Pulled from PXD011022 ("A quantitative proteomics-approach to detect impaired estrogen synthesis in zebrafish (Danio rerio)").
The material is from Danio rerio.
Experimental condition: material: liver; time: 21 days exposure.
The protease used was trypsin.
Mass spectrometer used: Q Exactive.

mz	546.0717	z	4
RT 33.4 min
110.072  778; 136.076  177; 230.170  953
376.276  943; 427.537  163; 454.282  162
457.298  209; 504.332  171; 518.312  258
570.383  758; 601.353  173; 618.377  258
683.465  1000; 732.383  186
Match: [TMT6plex]-VQLLHSQNTSLLNQK[TMT6plex] [weak]; else [TMT6plex]-VQLLHSQNTSLINQK[TMT6plex] [weak]
The sequence fits with Ile and with Leu.
What each peak is for the first candidate:
b4+	683.465
cleaved tag	230.170
y1+	376.276
imm H	110.072
b3+	570.383
b7++	518.312
y3+	618.377
b2+	457.298
y3-NH3+	601.353
y2+	504.332
b6++	454.282